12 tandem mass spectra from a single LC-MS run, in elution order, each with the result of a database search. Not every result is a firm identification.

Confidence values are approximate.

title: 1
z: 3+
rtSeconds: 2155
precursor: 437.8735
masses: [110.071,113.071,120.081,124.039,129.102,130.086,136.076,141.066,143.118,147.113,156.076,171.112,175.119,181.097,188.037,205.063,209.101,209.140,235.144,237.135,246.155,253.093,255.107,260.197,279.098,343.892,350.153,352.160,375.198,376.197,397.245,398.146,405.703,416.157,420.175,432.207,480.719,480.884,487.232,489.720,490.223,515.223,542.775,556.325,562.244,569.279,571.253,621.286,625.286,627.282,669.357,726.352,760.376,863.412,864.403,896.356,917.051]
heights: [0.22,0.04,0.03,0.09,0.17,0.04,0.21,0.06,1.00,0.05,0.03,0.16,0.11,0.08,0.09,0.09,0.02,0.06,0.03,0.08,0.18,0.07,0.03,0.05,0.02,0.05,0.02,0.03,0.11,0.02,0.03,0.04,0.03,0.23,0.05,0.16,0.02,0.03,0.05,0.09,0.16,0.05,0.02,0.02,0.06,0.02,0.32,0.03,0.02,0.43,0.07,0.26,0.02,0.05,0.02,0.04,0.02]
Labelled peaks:
- y1 +R, 175.119
- y2 +A, 246.155
- y3 +E, 375.198
- y4 +D, 490.223
- y5 +H, 627.282
- y6 +V, 726.352
- y7 +H, 863.412
- y7++, 432.207
- y8++ +D, 489.720
- y9++ +Y, 571.253
- b2 +AV, 171.112
- y8-H2O++, 480.719
- y9-H2O++, 562.244
- a2, 143.118
- internal-HV-CO, 209.140
- internal-HV, 237.135
- internal-DH, 253.093
- internal-YD, 279.098
- internal-DHV, 352.160
- internal-YDH, 416.157
- internal-VYDH, 515.223
- Imm-H, 110.071
- Imm-Y, 136.076
Best candidate: AVYDHVHDEAR
Confidence in the match: 99%

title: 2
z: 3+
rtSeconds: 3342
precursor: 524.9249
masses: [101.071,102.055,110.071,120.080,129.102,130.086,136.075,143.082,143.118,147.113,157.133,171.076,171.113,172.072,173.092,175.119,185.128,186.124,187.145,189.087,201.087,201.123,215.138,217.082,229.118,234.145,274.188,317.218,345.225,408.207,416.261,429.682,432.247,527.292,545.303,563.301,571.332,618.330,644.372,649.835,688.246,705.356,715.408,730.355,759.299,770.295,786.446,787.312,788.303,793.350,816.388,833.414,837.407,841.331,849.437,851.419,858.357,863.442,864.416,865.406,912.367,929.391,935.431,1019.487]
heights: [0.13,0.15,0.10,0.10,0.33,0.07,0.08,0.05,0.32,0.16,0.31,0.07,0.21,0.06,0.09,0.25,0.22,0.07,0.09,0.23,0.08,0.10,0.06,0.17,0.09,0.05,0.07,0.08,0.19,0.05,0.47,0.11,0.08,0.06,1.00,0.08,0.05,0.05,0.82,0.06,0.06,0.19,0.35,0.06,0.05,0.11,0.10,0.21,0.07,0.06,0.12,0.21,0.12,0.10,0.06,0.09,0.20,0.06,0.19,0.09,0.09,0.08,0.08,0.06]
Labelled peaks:
- y1 +R, 175.119
- y2 +V, 274.188
- y3 +A, 345.225
- y4 +A, 416.261
- y5 +E, 545.303
- y6 +V, 644.372
- y7 +A, 715.408
- y8 +A, 786.446
- b2 +VA, 171.113
- b9, 858.357
- b10 +A, 929.391
- y5-H2O, 527.292
- b8-NH3, 770.295
- b9-NH3, 841.331
- b10-NH3, 912.367
- a2, 143.118
- internal-AA, 143.082
- internal-GN, 172.072
- internal-EA-CO, 173.092
- internal-EA, 201.087
- internal-VE-CO, 201.123
- internal-VE, 229.118
- Imm-E, 102.055
Best candidate: VANSDEGNAAVEAAVR
Confidence in the match: 99%
Looks chimeric with: SEQSWDGLK, charge 2, m/z 525.25; its peaks: y1 147.113, b2 217.082, y3 317.218, y4 432.247, y6 705.356, y7 833.414

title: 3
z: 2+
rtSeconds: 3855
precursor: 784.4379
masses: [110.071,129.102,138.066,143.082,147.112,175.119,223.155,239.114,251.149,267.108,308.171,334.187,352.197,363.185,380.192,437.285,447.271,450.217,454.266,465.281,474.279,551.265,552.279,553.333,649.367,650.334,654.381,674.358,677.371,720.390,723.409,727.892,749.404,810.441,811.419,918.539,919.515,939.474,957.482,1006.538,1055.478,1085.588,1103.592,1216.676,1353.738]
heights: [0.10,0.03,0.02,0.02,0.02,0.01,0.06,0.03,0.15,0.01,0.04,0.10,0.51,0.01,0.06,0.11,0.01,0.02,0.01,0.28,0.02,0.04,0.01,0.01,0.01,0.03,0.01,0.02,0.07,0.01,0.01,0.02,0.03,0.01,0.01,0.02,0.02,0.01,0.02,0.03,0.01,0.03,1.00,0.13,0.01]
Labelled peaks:
- y1 +K, 147.112
- y3 +SE, 363.185
- y4 +S, 450.217
- y5 +T, 551.265
- y6 +V, 650.334
- y7 +V, 749.404
- y9 +GI, 919.515
- y10 +S, 1006.538
- y11 +P, 1103.592
- y12 +L, 1216.676
- y13 +H, 1353.738
- y13++, 677.371
- y14++ +T, 727.892
- b3 +ITH, 352.197
- b4 +L, 465.281
- b6 +PS, 649.367
- b9 +GIV, 918.539
- y1-H2O, 129.102
- y11-H2O, 1085.588
- b3-H2O, 334.187
- b4-H2O, 447.271
- a4, 437.285
- internal-HL-CO, 223.155
- internal-TH, 239.114
- internal-HL, 251.149
- internal-PSGIV, 454.266
- internal-PSGIVV, 553.333
- Imm-H, 110.071
Best candidate: ITHLPSGIVVTSSEK
Confidence in the match: 99%

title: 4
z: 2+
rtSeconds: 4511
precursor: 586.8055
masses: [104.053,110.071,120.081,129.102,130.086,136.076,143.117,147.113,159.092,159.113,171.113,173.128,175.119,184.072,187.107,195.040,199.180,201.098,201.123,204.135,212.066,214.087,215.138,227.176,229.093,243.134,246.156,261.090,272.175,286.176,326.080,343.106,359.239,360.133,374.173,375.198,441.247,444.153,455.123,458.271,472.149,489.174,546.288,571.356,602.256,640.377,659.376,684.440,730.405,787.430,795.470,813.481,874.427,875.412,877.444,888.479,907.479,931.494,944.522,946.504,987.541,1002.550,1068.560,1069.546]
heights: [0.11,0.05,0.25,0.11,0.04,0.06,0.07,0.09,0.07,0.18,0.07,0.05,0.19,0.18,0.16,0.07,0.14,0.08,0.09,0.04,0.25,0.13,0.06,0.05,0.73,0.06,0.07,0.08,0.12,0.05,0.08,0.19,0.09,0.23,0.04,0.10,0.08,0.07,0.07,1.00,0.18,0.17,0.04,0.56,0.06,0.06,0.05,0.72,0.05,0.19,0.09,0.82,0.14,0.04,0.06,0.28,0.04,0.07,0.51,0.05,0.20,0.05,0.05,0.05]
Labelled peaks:
- y1 +R, 175.119
- y4 +PVS, 458.271
- y5 +I, 571.356
- y6 +I, 684.440
- y7 +E, 813.481
- y8 +M, 944.522
- b2 +NN, 229.093
- b3 +M, 360.133
- b4 +E, 489.174
- b5 +I, 602.256
- y4-NH3, 441.247
- y7-H2O, 795.470
- b2-NH3, 212.066
- b3-NH3, 343.106
- b4-NH3, 472.149
- a2, 201.098
- internal-II-CO, 199.180
- internal-EI-CO, 215.138
- internal-II, 227.176
- internal-EI, 243.134
- internal-ME, 261.090
- internal-MEI, 374.173
- Imm-M, 104.053
Best candidate: NNMEIIPVSR
Confidence in the match: 99%
Looks chimeric with: SVVTGALEIER, charge 2, m/z 587.33; its peaks: b2 187.107, b3 286.176, y4 546.288, y5 659.376, y6 730.405, y7 787.430, y8 888.479, y9 987.541

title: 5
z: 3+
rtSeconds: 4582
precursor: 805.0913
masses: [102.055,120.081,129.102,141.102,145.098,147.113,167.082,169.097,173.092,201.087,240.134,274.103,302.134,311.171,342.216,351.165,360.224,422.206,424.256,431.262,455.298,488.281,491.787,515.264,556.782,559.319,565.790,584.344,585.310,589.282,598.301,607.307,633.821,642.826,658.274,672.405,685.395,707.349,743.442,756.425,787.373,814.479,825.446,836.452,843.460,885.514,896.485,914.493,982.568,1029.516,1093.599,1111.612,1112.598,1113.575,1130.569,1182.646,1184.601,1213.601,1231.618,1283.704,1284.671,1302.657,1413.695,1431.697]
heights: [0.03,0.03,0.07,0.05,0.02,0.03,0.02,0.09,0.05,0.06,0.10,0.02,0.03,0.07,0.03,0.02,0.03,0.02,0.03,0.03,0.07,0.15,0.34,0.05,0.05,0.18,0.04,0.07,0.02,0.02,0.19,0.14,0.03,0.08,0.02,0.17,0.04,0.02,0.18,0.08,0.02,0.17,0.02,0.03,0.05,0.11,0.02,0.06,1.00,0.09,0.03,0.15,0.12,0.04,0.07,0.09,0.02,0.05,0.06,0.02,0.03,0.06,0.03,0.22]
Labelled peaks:
- y1 +K, 147.113
- y4 +GGV, 360.224
- y5 +A, 431.262
- y6 +G, 488.281
- y7 +A, 559.319
- y8 +L, 672.405
- y9 +A, 743.442
- y10 +A, 814.479
- y11 +A, 885.514
- y12 +P, 982.568
- y12++, 491.787
- y13 +E, 1111.612
- y14 +A, 1182.646
- y15 +T, 1283.704
- b4, 342.216
- b5 +L, 455.298
- b6 +E, 584.344
- b7 +T, 685.395
- b8 +A, 756.425
- b9 +S, 843.460
- b10 +A, 914.493
- b11 +D, 1029.516
- b11++, 515.264
- b12 +T, 1130.569
- b12++, 565.790
- b13 +T, 1231.618
- b14 +A, 1302.657
- b15 +E, 1431.697
- y1-H2O, 129.102
- y13-H2O, 1093.599
- b9-H2O, 825.446
- b10-H2O, 896.485
- b12-H2O++, 556.782
- b13-H2O, 1213.601
- b13-H2O++, 607.307
- b14-H2O++, 642.826
- b15-H2O, 1413.695
- b15-H2O++, 707.349
- internal-PA-CO, 141.102
- internal-TA-CO, 145.098
- internal-PA, 169.097
- internal-TA, 173.092
- internal-AE, 201.087
- internal-PAA, 240.134
- internal-SAD, 274.103
- internal-ETA, 302.134
- internal-PAAA, 311.171
- internal-PAAAL, 424.256
- Imm-E, 102.055
Best candidate: KAAALETASADTTAEPAAALAGAGGVK
Confidence in the match: 99%

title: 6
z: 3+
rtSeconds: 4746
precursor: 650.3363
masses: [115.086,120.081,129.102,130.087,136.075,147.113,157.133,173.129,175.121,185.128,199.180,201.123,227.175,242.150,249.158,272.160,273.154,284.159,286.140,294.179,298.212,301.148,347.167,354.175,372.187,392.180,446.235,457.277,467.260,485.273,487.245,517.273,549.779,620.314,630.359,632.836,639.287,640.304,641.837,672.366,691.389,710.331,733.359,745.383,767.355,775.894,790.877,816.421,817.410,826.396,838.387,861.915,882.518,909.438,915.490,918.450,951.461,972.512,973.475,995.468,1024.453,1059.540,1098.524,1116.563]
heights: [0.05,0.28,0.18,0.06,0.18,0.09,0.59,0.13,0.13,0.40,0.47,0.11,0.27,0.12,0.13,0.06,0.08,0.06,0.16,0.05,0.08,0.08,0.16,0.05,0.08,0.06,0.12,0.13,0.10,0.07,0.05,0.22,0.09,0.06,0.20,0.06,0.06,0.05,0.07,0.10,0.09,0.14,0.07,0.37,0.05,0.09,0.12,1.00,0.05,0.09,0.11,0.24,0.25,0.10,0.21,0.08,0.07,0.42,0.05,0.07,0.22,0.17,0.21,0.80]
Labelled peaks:
- y1 +K, 147.113
- y2 +F, 294.179
- y5 +TDE, 639.287
- y6 +Q, 767.355
- y8 +LD, 995.468
- y13++, 733.359
- y14++ +D, 790.877
- y15++ +A, 826.396
- y16++ +A, 861.915
- y17++ +L, 918.450
- b2 +LL, 227.175
- b3 +A, 298.212
- y1-H2O, 129.102
- y1-NH3, 130.087
- y17-H2O++, 909.438
- a2, 199.180
- Imm-F, 120.081
Best candidate: LLAADAAAEKLDQTDEFK
Confidence in the match: 99%
Looks chimeric with: ALGSGVADLAVGDR, charge 2, m/z 650.85; its peaks: y1 175.121, b2 185.128, b3 242.150, y3 347.167, y4 446.235, b6 485.273, y5 517.273, y6 630.359, y7 745.383, y8 816.421, y9 915.490, y10 972.512, y11 1059.540, y12 1116.563

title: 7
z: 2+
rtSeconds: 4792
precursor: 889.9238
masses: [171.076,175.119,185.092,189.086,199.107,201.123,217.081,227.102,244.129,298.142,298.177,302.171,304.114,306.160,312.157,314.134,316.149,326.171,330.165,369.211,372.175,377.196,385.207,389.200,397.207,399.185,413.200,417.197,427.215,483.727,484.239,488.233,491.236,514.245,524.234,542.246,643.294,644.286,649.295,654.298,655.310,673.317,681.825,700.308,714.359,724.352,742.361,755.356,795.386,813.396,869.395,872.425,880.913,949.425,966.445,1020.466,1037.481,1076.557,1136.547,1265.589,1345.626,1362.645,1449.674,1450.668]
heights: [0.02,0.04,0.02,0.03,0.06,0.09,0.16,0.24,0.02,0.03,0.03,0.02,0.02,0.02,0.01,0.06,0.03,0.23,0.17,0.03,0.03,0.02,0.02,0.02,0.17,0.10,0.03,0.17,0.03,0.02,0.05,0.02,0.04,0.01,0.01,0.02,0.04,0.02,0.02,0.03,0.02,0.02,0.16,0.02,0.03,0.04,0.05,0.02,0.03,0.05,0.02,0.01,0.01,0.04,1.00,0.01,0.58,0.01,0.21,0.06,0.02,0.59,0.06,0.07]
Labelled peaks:
- y1 +R, 175.119
- y2 +M, 306.160
- y3 +A, 377.196
- y4 +N, 491.236
- y5 +Y, 654.298
- y6 +T, 755.356
- y7 +N, 869.395
- y8 +P, 966.445
- y8++, 483.727
- y9 +A, 1037.481
- y10 +V, 1136.547
- y11 +E, 1265.589
- y12 +P, 1362.645
- y12++, 681.825
- y13 +S, 1449.674
- b2 +TD, 217.081
- b3 +L, 330.165
- b4 +S, 417.197
- b5 +P, 514.245
- b6 +E, 643.294
- b7 +V, 742.361
- b8 +A, 813.396
- y8-NH3, 949.425
- y12-NH3, 1345.626
- y12-NH3++, 673.317
- b3-H2O, 312.157
- b4-H2O, 399.185
- b7-H2O, 724.352
- b8-H2O, 795.386
- a2, 189.086
- a3, 302.171
- a4, 389.200
- precursor-H2O++, 880.913
- internal-SP, 185.092
- internal-PE-CO, 199.107
- internal-LS, 201.123
- internal-PE, 227.102
- internal-DLS-H2O, 298.142
- internal-LSP, 298.177
- internal-SPE, 314.134
- internal-DLS, 316.149
- internal-PEV, 326.171
- internal-PEVA, 397.207
- internal-DLSP, 413.200
- internal-LSPE, 427.215
- y13 isotope, 1450.668
Best candidate: TDLSPEVAPNTYNAMR
Confidence in the match: 99%

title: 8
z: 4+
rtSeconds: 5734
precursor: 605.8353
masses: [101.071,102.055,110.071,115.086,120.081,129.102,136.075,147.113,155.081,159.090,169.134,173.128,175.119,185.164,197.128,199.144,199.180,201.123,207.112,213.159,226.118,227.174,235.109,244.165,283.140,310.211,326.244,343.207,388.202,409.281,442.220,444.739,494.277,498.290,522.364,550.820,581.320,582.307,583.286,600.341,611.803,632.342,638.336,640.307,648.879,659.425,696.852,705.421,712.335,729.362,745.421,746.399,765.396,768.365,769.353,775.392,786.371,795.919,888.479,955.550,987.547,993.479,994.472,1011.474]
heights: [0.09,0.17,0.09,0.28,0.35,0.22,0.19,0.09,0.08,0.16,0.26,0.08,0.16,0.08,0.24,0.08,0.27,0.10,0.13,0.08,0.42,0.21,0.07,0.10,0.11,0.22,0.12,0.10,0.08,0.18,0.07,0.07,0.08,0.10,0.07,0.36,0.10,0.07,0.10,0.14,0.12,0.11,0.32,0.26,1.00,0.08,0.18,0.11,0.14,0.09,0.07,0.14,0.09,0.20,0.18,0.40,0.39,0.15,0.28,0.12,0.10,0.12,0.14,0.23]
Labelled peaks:
- y1 +R, 175.119
- y3 +PA, 343.207
- y5 +HT, 581.320
- y6 +G, 638.336
- y7 +H, 775.392
- y7++, 388.202
- y8 +I, 888.479
- y8++, 444.739
- y9 +V, 987.547
- y9++, 494.277
- y10++ +L, 550.820
- y12++ +PV, 648.879
- y13++ +L, 705.421
- b2 +QP, 226.118
- b6, 729.362
- b7 +G, 786.371
- b9 +PQ, 1011.474
- b5-H2O, 582.307
- b5-NH3, 583.286
- b6-NH3, 712.335
- b7-H2O, 768.365
- b7-NH3, 769.353
- b9-H2O, 993.479
- b9-NH3, 994.472
- a1, 101.071
- internal-GP, 155.081
- internal-PV-CO, 169.134
- internal-VL-CO, 185.164
- internal-PV, 197.128
- internal-VL, 213.159
- internal-GPQ, 283.140
- internal-LPV, 310.211
- internal-LVI, 326.244
- internal-PVLV, 409.281
- internal-PVLVI, 522.364
- internal-PVLVIH, 659.425
- Imm-E, 102.055
- Imm-H, 110.071
- Imm-F, 120.081
Best candidate: QPFLNEGPQLPVLVIHGHTPAR
Confidence in the match: 99%

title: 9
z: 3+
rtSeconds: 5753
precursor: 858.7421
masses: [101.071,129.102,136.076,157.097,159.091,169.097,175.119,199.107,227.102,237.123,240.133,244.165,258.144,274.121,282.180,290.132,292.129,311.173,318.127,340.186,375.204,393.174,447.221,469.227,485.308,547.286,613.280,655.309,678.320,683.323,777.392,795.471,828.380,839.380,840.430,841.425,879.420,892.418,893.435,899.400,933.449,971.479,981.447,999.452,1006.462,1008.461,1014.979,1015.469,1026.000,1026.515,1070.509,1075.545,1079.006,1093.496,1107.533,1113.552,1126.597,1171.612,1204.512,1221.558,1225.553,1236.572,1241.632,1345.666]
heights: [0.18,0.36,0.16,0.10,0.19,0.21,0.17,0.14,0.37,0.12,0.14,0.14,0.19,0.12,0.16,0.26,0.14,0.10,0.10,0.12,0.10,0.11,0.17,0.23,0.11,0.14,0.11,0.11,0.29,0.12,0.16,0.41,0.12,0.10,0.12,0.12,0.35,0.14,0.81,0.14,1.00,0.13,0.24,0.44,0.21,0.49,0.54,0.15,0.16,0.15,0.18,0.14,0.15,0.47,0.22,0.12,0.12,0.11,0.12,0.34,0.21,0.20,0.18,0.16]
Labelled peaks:
- y1 +R, 175.119
- y7, 893.435
- y7++, 447.221
- y8 +D, 1008.461
- y9 +V, 1107.533
- y10 +E, 1236.572
- b9, 999.452
- b11 +PE, 1225.553
- b11++, 613.280
- b9-H2O, 981.447
- internal-PEI, 340.186
- internal-PEIE, 469.227
- internal-PEIEVD, 683.323
- Imm-Y, 136.076
Best candidate: ASM(+15.99)IHNDLTPEIEVDPETYEVR
Confidence in the match: 90%
Looks chimeric with: WMSLVKPAAEQIQSNDVMTAAER, charge 3, m/z 859.08; its peaks: b2 318.127, y5 547.286, y6 678.320, y7 777.392, y8 892.418, y9 1006.462, y10 1093.496, y11 1221.558, b11 1241.632

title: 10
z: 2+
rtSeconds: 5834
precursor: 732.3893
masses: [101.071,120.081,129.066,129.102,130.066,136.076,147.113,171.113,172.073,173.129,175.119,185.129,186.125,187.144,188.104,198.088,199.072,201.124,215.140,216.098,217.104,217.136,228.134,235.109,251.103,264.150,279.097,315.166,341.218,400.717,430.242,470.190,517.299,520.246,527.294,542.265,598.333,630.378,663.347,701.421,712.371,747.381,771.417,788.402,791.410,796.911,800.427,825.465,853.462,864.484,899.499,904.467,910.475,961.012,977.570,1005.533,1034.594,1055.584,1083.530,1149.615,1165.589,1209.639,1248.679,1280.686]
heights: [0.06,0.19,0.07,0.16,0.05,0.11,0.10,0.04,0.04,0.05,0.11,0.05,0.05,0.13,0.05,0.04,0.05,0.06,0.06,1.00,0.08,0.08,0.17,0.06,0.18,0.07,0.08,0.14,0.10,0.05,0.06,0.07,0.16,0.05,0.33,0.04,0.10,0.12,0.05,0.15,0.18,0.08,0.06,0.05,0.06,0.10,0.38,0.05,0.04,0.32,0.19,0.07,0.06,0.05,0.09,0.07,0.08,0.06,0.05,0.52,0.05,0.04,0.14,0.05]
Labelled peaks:
- y1 +K, 147.113
- y5, 517.299
- y6 +I, 630.378
- y7 +A, 701.421
- y8 +Y, 864.484
- y9 +I, 977.570
- y10 +G, 1034.594
- y11 +D, 1149.615
- y12 +V, 1248.679
- b2 +TN, 216.098
- b3 +V, 315.166
- y1-H2O, 129.102
- b2-H2O, 198.088
- b2-NH3, 199.072
- b5-NH3, 470.190
- a2, 188.104
- internal-GI, 171.113
- internal-AI, 185.129
- internal-YA, 235.109
- Imm-Y, 136.076
Best candidate: TNVDGIYAIGDVVK
Confidence in the match: 50%
Next best: TNVDGIYALGDVVK - 50%
Leucine and isoleucine cannot be told apart here.

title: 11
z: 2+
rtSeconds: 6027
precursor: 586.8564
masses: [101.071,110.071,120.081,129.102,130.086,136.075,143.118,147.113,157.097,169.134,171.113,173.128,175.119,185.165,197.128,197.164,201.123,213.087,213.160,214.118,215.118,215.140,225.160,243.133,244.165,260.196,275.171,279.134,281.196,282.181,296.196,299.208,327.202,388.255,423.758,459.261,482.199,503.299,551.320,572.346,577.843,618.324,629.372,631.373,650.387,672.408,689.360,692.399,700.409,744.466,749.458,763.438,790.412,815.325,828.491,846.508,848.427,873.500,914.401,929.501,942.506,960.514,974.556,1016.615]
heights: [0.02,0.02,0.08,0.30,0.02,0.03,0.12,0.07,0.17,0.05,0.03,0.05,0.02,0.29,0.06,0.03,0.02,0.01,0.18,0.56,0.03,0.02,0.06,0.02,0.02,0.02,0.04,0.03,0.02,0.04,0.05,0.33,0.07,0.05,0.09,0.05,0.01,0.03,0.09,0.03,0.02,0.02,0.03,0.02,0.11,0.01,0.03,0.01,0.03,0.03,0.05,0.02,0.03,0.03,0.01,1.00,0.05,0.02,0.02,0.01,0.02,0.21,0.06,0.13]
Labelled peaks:
- y1 +K, 147.113
- y3 +GA, 275.171
- y4 +L, 388.255
- y5 +Y, 551.320
- y6 +V, 650.387
- y7 +V, 749.458
- y8 +P, 846.508
- y8++, 423.758
- y10 +GL, 1016.615
- b2 +GV, 157.097
- b3 +G, 214.118
- b4 +L, 327.202
- y1-NH3, 130.086
- y2-NH3, 201.123
- a2, 129.102
- a4, 299.208
- internal-GL-CO, 143.118
- internal-PV-CO, 169.134
- internal-GL, 171.113
- internal-PV, 197.128
- internal-PVV, 296.196
- internal-PVVY, 459.261
- internal-PVVYL, 572.346
- Imm-Y, 136.075
Best candidate: GVGLPVVYLGAK
Confidence in the match: 99%
Looks chimeric with: LVLGTADGWLK, charge 2, m/z 586.84; its peaks: b2 213.160, y2 260.196, y4 503.299, y5 618.324, y6 689.360, y7 790.412, y9 960.514

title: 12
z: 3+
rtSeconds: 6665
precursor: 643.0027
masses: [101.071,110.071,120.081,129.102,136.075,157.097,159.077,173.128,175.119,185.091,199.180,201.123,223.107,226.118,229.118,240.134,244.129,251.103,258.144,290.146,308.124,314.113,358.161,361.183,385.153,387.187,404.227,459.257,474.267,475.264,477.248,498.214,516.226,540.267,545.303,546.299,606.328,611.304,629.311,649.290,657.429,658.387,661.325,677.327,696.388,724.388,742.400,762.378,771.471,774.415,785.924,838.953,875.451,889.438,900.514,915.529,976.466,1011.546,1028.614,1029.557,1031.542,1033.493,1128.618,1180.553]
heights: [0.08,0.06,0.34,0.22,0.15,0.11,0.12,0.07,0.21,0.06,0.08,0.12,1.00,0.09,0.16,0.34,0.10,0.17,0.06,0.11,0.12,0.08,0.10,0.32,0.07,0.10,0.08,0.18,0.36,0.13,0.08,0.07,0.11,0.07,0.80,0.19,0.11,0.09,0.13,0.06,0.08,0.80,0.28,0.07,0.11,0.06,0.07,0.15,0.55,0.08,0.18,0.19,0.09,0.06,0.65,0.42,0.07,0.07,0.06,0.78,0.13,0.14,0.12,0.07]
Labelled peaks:
- y5, 459.257
- y6 +F, 606.328
- y9 +PLV, 915.529
- y10 +L, 1028.614
- y13++ +PEH, 696.388
- y16++ +GLD, 838.953
- b2 +SY, 251.103
- b3 +G, 308.124
- y1-H2O, 129.102
- y2-NH3, 201.123
- y3-NH3, 258.144
- a2, 223.107
- internal-PEHL, 477.248
- Imm-H, 110.071
- Imm-F, 120.081
- Imm-Y, 136.075
Best candidate: SYGLDPEHLPLVFPSGAK
Confidence in the match: 90%
Looks chimeric with: ASVEELLAIADR, charge 2, m/z 643.85; its peaks: b2 159.077, y1 175.119, y2 290.146, y3 361.183, b4 387.187, y4 474.267, y5 545.303, b6 629.311, y6 658.387, b7 742.400, y7 771.471, y8 900.514, y9 1029.557

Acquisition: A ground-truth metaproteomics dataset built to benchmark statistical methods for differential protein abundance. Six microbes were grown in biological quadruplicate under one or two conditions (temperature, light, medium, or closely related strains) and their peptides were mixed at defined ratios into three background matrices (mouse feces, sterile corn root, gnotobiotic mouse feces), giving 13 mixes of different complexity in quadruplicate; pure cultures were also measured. Cleavage enzyme: trypsin. MS/MS on Orbitrap Exploris 480, fragmentation by HCD.